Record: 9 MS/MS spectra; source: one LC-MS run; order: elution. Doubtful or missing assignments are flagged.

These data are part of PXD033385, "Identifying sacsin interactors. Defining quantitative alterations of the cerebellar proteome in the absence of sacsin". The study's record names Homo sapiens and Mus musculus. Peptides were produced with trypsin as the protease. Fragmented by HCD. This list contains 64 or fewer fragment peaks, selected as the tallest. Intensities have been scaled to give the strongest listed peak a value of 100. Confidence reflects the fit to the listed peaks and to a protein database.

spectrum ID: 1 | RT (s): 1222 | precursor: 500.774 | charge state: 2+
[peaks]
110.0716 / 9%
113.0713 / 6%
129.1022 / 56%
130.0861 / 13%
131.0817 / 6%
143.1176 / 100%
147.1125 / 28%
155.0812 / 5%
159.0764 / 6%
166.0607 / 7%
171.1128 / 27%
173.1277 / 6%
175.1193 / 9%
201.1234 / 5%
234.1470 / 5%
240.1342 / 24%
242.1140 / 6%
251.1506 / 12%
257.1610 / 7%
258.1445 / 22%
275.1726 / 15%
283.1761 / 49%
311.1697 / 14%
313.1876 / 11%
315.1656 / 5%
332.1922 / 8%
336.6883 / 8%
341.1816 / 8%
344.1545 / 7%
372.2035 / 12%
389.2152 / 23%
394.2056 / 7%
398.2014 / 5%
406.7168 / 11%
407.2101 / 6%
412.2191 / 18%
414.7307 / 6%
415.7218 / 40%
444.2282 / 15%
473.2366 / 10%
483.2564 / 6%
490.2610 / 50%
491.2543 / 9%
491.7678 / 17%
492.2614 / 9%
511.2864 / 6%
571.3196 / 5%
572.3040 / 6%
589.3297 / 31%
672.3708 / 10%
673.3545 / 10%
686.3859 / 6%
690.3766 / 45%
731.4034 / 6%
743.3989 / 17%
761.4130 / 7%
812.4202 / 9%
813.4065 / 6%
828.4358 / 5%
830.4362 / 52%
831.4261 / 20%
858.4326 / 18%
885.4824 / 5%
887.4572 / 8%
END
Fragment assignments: [(143.1176, "a2"), (129.1022, "y1-H2O"), (830.4362, "y9"), (490.2610, "y5"), (283.1761, "a4"), (690.3766, "y7"), (415.7218, "y9++"), (589.3297, "y6"), (147.1125, "y1"), (171.1128, "b2"), (240.1342, "b3"), (389.2152, "y4"), (258.1445, "y2-NH3"), (412.2191, "b5"), (743.3989, "y8-H2O"), (491.7678, "precursor-H2O++"), (275.1726, "y2"), (311.1697, "b4"), (130.0861, "y1-NH3"), (372.2035, "y8-H2O++"), (406.7168, "y9-H2O++"), (473.2366, "y5-NH3"), (672.3708, "y7-H2O"), (673.3545, "y7-NH3"), (492.2614, "precursor-NH3++"), (812.4202, "y9-H2O"), (336.6883, "y7-H2O++"), (341.1816, "int(S(-h2o)ATV)"), (332.1922, "y3"), (394.2056, "b5-H2O"), (257.1610, "y2-H2O"), (761.4130, "y8"), (344.1545, "int(TGGQ)"), (572.3040, "y6-NH3"), (131.0817, "int(TG-CO)"), (813.4065, "y9-NH3"), (407.2101, "y9-NH3++"), (511.2864, "b6"), (173.1277, "int(TV-CO)"), (242.1140, "int(S(-h2o)AT)"), (159.0764, "int(TG)"), (315.1656, "y3-NH3"), (571.3196, "y6-H2O"), (201.1234, "int(TV)")]
Likeliest peptide: GLS(-h2o)ATVTGGQK
Confidence in the match: moderate
Next best: GLSAT(-h2o)VTGGQK [very low]

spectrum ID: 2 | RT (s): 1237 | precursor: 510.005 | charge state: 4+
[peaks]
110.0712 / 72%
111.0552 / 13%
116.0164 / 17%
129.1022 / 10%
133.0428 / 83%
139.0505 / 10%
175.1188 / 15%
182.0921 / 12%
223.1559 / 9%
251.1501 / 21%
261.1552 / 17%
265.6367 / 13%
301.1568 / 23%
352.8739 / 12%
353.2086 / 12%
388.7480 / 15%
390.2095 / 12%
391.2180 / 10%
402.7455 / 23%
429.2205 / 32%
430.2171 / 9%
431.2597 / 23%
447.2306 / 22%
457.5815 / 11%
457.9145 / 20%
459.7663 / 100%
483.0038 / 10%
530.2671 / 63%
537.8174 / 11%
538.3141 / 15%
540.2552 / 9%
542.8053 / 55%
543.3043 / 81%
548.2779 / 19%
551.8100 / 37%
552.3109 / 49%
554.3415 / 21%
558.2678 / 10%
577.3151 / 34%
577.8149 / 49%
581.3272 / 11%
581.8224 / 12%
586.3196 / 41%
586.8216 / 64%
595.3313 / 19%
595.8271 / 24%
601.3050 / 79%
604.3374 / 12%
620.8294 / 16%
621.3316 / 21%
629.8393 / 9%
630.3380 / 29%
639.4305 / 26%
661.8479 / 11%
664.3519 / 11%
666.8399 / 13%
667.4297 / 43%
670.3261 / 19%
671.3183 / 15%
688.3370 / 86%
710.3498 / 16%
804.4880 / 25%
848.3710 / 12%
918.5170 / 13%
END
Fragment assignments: nothing assigned
Likeliest peptide: unassigned

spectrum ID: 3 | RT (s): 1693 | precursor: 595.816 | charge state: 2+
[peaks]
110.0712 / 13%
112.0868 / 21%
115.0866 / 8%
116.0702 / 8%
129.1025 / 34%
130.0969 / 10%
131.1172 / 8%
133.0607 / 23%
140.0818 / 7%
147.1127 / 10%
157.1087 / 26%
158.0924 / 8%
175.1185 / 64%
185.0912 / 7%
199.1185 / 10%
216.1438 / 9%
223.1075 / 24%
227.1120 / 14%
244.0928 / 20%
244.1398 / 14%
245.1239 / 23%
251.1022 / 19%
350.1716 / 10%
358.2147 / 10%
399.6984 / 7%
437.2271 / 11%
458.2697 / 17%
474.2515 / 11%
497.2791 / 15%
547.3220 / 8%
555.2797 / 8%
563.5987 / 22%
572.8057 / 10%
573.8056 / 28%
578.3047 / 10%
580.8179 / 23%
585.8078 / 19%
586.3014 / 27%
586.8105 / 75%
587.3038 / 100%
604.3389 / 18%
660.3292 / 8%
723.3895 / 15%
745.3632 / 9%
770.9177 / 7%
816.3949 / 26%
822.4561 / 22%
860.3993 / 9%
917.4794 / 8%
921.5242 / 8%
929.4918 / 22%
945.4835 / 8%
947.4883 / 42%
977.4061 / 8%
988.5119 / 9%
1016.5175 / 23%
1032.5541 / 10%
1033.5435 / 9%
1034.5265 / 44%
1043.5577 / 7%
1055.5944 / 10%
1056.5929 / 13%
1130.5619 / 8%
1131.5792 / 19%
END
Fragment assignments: [(587.3038, "precursor-NH3++"), (586.8105, "precursor-H2O++"), (175.1185, "y1"), (1034.5265, "y9"), (947.4883, "y8"), (816.3949, "b7"), (157.1087, "y1-H2O"), (1016.5175, "b9"), (245.1239, "y2-NH3"), (929.4918, "b8"), (112.0868, "immonium R-NH3"), (244.1398, "b2"), (227.1120, "b2-NH3"), (474.2515, "y8++"), (358.2147, "y3-NH3"), (216.1438, "a2"), (745.3632, "b6"), (547.3220, "y5"), (158.0924, "y1-NH3"), (399.6984, "b7-H2O++"), (185.0912, "int(SP)")]
Likeliest peptide: RSPTW(ox)TALSR
Confidence in the match: low
Next best: RSP(ox)TWTALSR [very low]

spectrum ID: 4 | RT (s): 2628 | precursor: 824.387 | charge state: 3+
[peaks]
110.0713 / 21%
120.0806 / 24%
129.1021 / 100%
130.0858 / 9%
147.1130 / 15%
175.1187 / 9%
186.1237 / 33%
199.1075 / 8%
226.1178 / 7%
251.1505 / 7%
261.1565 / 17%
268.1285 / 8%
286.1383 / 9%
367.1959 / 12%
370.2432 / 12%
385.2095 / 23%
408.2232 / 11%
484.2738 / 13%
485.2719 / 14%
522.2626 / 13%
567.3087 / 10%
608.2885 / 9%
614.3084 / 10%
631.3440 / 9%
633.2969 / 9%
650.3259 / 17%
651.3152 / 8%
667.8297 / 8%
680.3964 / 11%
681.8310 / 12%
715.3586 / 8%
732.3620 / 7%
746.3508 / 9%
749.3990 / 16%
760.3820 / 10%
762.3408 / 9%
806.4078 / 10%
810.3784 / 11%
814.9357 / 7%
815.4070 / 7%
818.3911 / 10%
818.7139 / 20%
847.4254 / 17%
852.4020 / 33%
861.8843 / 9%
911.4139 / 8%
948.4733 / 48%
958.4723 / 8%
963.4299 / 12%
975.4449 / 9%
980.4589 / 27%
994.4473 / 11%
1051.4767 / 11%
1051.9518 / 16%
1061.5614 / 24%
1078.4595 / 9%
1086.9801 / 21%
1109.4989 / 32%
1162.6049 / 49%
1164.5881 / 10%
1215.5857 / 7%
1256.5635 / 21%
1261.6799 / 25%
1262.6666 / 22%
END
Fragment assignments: [(129.1021, "y1-H2O"), (186.1237, "int(GK)"), (852.4020, "y7"), (1109.4989, "y9"), (980.4589, "y8"), (120.0806, "immonium F"), (1086.9801, "y18++"), (1256.5635, "y10"), (818.7139, "precursor-NH3+++"), (650.3259, "y5"), (261.1565, "y2"), (749.3990, "y6"), (147.1130, "y1"), (485.2719, "b5"), (522.2626, "y4"), (370.2432, "b4"), (963.4299, "y8-NH3"), (681.8310, "b12++"), (408.2232, "y3"), (810.3784, "b14++"), (614.3084, "b6"), (818.3911, "precursor-H2O+++"), (130.0858, "y1-NH3"), (633.2969, "y5-NH3"), (861.8843, "b15++"), (608.2885, "b11++"), (975.4449, "b17++"), (1078.4595, "y18-NH3++"), (746.3508, "b13++"), (958.4723, "b9"), (911.4139, "b16++"), (715.3586, "b7"), (732.3620, "y6-NH3"), (1215.5857, "b11")]
Likeliest peptide: LGKADETKDEQFEQCVQNFNK
Confidence in the match: very high
Next best: nothing close
Explained intensity: 57%

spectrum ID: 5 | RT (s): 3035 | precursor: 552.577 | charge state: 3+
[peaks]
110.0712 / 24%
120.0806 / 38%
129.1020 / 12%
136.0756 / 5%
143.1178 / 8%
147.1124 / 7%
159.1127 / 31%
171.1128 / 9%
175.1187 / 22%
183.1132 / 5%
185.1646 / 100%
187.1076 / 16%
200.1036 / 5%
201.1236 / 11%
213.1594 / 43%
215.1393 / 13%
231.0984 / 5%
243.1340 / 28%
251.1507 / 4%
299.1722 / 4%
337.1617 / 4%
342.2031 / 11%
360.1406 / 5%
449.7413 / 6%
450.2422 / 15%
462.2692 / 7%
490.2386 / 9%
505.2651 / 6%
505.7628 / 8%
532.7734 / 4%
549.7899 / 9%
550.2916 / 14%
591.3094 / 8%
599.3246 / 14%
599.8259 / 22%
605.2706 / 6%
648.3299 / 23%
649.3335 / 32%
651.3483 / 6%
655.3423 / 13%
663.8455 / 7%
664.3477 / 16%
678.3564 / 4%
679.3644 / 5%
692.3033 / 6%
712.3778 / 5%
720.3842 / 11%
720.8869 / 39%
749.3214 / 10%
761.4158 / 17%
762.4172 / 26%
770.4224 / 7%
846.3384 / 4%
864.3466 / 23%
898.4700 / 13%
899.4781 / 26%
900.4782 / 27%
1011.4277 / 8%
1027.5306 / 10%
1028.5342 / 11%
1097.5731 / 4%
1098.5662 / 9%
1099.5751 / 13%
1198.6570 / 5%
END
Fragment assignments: [(120.0806, "immonium F"), (159.1127, "a2"), (864.3466, "y7"), (175.1187, "y1"), (187.1076, "b2"), (749.3214, "y6"), (490.2386, "y3"), (1011.4277, "y8"), (692.3033, "y5"), (605.2706, "y4"), (846.3384, "y7-H2O")]
Likeliest peptide: SVVTEEFN(deam)GSDWER
Confidence in the match: very high
Next best: nothing close
Explained intensity: 19%

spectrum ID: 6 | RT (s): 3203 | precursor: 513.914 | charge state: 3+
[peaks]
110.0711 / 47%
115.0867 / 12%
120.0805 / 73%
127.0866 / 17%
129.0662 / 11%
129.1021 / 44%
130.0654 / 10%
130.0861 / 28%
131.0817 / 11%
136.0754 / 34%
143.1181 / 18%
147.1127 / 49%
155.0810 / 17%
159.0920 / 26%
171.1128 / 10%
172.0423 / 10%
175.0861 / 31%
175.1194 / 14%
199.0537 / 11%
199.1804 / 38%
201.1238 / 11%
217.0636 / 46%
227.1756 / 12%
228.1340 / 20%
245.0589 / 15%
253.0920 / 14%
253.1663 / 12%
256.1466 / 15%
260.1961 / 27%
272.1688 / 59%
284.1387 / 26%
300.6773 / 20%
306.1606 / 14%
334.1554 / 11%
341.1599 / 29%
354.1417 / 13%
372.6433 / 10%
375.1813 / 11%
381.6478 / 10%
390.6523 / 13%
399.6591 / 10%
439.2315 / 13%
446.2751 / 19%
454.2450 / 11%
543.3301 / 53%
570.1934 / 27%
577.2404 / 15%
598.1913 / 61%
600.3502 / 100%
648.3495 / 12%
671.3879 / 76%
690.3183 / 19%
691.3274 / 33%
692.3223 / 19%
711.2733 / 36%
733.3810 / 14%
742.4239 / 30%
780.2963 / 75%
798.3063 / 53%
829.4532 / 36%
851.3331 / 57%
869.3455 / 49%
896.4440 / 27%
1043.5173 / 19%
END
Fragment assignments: [(600.3502, "y5"), (671.3879, "y6"), (780.2963, "b7-H2O"), (598.1913, "b5"), (272.1688, "y4++"), (851.3331, "b8-H2O"), (543.3301, "y4"), (798.3063, "b7"), (869.3455, "b8"), (147.1127, "y1"), (110.0711, "immonium H"), (217.0636, "a2"), (129.1021, "y1-H2O"), (711.2733, "b6"), (829.4532, "y8"), (742.4239, "y7"), (341.1599, "int(GPW)"), (130.0861, "y1-NH3"), (260.1961, "y2"), (570.1934, "a5"), (284.1387, "int(PW)"), (159.0920, "immonium W"), (300.6773, "y5++"), (446.2751, "y3"), (127.0866, "int(GP-CO)"), (155.0810, "int(GP)"), (245.0589, "b2"), (256.1466, "int(PW-CO)"), (253.0920, "int(DH)"), (354.1417, "int(TDH)"), (390.6523, "b7-H2O++"), (648.3495, "y12++"), (201.1238, "int(IS)"), (454.2450, "int(GPWL)"), (129.0662, "int(AG)"), (399.6591, "b7++")]
Likeliest peptide: C(pyrocam)TTDHISAAGPWLK
Confidence in the match: moderate
Next best: nothing close

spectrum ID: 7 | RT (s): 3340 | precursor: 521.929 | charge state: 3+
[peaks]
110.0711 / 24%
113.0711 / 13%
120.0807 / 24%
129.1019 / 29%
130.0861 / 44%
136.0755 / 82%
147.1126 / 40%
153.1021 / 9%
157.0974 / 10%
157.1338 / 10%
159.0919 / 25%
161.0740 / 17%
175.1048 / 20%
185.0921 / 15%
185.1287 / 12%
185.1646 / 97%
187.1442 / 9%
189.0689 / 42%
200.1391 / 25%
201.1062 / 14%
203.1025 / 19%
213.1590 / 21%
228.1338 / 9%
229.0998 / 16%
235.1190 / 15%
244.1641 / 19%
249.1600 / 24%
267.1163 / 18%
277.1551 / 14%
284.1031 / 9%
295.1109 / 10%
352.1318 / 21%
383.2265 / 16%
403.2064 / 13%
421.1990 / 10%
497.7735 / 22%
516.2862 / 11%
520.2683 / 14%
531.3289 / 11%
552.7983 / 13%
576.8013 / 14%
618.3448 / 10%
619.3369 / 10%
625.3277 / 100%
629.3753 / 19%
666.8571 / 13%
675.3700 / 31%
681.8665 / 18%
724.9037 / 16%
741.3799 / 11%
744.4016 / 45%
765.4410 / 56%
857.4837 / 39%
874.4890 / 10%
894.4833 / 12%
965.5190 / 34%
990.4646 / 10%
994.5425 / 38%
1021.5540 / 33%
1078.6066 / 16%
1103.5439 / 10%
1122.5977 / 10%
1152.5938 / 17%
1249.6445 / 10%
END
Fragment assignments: [(136.0755, "immonium Y"), (765.4410, "y6"), (130.0861, "y1-NH3"), (189.0689, "b2"), (147.1126, "y1"), (965.5190, "y8"), (129.1019, "y1-H2O"), (159.0919, "immonium W"), (110.0711, "immonium H"), (352.1318, "int(GMY)"), (161.0740, "a2"), (1078.6066, "y9"), (383.2265, "y6++"), (520.2683, "int(PHWV)"), (894.4833, "y7"), (531.3289, "y4"), (619.3369, "int(PHWVV)"), (421.1990, "int(PHW)")]
Likeliest peptide: MGMYLAEPHWVVK isolated at M+3
Confidence in the match: very high
Next best: nothing close
Explained intensity: 35%

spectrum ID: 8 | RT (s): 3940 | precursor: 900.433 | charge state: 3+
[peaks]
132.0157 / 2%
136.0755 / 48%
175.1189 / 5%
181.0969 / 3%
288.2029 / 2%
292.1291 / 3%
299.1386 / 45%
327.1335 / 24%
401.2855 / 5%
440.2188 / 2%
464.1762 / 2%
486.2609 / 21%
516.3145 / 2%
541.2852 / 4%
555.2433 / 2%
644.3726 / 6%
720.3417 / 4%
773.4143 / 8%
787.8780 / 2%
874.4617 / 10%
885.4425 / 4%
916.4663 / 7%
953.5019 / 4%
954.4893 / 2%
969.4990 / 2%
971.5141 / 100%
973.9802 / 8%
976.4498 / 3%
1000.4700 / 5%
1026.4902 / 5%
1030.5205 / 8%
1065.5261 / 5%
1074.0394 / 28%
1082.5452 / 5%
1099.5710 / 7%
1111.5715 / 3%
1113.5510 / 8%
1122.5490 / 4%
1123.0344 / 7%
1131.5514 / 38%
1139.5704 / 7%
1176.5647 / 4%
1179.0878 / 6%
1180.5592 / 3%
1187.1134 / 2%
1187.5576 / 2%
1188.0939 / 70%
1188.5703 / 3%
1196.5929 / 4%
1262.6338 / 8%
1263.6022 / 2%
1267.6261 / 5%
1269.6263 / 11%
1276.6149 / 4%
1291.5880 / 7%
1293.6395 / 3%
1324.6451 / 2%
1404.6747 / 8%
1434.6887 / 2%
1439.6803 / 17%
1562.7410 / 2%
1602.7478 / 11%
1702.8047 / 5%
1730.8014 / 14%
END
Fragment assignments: [(136.0755, "immonium Y"), (401.2855, "y3"), (175.1189, "y1"), (976.4498, "b16++"), (516.3145, "y4"), (288.2029, "y2"), (1263.6022, "y20++")]
Likeliest peptide: GNNESYHYARRQFNLTDDDLLR isolated at M+2
Confidence in the match: low
Next best: nothing close

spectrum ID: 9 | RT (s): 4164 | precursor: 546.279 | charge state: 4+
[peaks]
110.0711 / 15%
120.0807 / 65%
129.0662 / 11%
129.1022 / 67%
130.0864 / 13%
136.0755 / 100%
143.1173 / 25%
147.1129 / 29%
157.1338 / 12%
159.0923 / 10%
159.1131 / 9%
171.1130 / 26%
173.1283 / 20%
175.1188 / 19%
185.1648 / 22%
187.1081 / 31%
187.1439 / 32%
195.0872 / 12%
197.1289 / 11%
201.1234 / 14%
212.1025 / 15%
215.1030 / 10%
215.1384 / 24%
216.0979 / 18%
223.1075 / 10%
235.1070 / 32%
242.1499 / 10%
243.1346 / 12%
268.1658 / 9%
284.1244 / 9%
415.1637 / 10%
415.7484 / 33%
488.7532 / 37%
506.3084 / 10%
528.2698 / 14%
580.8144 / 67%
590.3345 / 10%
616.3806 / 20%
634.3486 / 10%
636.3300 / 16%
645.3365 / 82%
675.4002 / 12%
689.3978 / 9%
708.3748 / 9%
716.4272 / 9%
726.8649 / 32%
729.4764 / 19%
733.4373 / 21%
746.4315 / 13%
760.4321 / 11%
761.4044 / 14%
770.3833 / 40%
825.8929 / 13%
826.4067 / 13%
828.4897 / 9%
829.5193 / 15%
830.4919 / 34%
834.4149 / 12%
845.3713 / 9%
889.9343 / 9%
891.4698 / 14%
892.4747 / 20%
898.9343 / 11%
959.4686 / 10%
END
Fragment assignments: [(136.0755, "immonium Y"), (645.3365, "y11++"), (580.8144, "y10++"), (770.3833, "y13++"), (488.7532, "y8++"), (726.8649, "y12++"), (171.1130, "b2"), (143.1173, "a2"), (175.1188, "y1"), (636.3300, "y11-H2O++"), (825.8929, "y14-NH3++"), (834.4149, "y14++"), (898.9343, "y15++"), (959.4686, "y8-NH3"), (889.9343, "y15-H2O++")]
Likeliest peptide: VATLEQSYEALC(cam)ELAATRR isolated at M+1
Confidence in the match: very high
Next best: nothing close
Explained intensity: 37%